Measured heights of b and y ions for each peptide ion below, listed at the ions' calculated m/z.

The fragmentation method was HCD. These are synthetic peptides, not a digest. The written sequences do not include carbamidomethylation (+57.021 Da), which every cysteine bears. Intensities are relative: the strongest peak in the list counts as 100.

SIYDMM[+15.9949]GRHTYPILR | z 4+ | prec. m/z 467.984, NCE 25
175.119 2 y1
201.123 10 b2
249.674 6 y4(2+)
288.203 1 y2
401.287 1 y3
464.241 9 y11(3+)
498.340 20 y4
502.583 6 y12(3+)
554.239 2 b9(2+)
556.820 3 y9(2+)
556.938 100 y13(3+)
594.632 2 y14(3+)
604.763 2 b10(2+)
630.338 4 y10(2+)
661.403 3 y5
695.858 7 y11(2+)
753.371 8 y12(2+)
762.451 2 y6

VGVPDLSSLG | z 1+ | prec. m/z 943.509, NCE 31
189.123 3 y2
256.166 10 b3
353.218 3 b4
363.187 4 y4
468.245 9 b5
476.271 5 y5
581.329 20 b6
668.361 8 b7
688.351 100 y7
755.393 12 b8
787.420 6 y8
868.477 8 b9

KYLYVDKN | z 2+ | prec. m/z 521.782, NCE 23
133.061 16 y1
261.156 28 y2
292.166 31 b2
376.183 17 y3
405.250 14 b3
475.251 18 y4
568.313 14 b4
638.314 26 y5
667.381 25 b5
751.398 66 y6
782.408 37 b6
910.503 19 b7
914.462 100 y7

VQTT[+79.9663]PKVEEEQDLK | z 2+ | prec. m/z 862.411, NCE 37
147.113 72 y1
228.134 100 b2
260.197 88 y2
329.182 13 b3
375.224 29 y3
503.282 12 y4
559.290 4 y9(2+)
607.817 19 y10(2+)
632.325 17 y5
735.344 6 b6
761.368 16 y6
834.412 9 b7
890.410 30 y7
963.455 8 b8
989.479 40 y8
1092.497 9 b9
1117.573 12 y9
1214.626 75 y10
1221.540 8 b10
1464.625 7 b12

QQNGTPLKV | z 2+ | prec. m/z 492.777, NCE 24
118.086 12 y1
246.181 39 y2
257.124 11 b2
359.265 3 y3
364.719 2 y7(2+)
371.167 2 b3
428.748 2 y8(2+)
434.238 9 b8(2+)
456.318 100 y4
529.237 9 b5
557.366 9 y5
614.387 16 y6
728.430 38 y7
739.373 17 b7
856.489 3 y8
867.468 5 b8

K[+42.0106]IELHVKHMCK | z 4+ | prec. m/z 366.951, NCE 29
147.113 22 y1
219.596 2 y3(2+)
284.197 22 b2
288.125 35 y4(2+)
307.143 63 y2
313.827 33 y7(3+)
332.195 8 b5(2+)
343.206 2 b8(3+)
351.521 15 y8(3+)
394.535 10 y9(3+)
401.707 33 y6(2+)
413.239 30 b3
432.230 40 y10(3+)
438.184 55 y3
470.236 100 y7(2+)
526.324 3 b4
526.778 63 y8(2+)
575.243 60 y4
591.300 85 y9(2+)
647.842 2 y10(2+)
663.382 5 b5
703.338 35 y5
802.406 32 y6
939.465 8 y7

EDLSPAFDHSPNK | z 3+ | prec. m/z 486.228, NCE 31
147.113 6 y1
245.077 11 b2
261.156 4 y2
291.653 2 y5(2+)
349.167 1 y6(2+)
358.208 16 y3
422.701 8 y7(2+)
445.241 12 y4
458.220 17 y8(2+)
506.746 100 y9(2+)
542.246 2 b5
550.262 36 y10(2+)
582.299 12 y5
606.804 2 y11(2+)
697.326 10 y6
844.395 21 y7
915.432 16 y8
1012.485 5 y9

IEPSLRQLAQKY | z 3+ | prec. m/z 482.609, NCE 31
182.081 15 y1
243.134 39 b2
310.176 21 y2
438.235 3 y3
509.272 4 y4
510.303 3 y8(2+)
553.819 15 y9(2+)
602.346 100 y10(2+)
666.867 6 y11(2+)
1106.632 1 y9

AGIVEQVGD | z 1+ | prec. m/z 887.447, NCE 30
134.045 8 y1
191.066 22 y2
242.150 100 b3
290.135 19 y3
341.218 74 b4
418.193 30 y4
470.261 56 b5
547.236 8 y5
598.320 90 b6
697.388 48 b7
754.409 13 b8

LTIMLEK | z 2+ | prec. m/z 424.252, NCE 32
147.113 33 y1
215.139 73 b2
276.155 56 y2
317.186 2 y5(2+)
328.223 2 b3
389.239 71 y3
459.264 12 b4
520.280 88 y4
633.364 100 y5
701.390 2 b6
734.412 87 y6

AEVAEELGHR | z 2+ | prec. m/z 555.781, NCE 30
175.119 13 y1
201.087 100 b2
300.155 38 b3
312.178 7 y2
369.199 28 y3
370.688 5 y6(2+)
371.193 10 b4
406.206 18 y7(2+)
455.741 47 y8(2+)
482.283 22 y4
500.235 4 b5
520.262 9 y9(2+)
611.326 28 y5
629.278 3 b6
740.369 41 y6
811.406 75 y7
910.474 35 y8

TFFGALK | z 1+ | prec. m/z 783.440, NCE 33
147.113 35 y1
249.123 58 b2
260.197 52 y2
331.234 25 y3
388.255 76 y4
396.192 13 b3
453.213 34 b4
524.250 53 b5
535.324 100 y5
637.334 10 b6
682.392 19 y6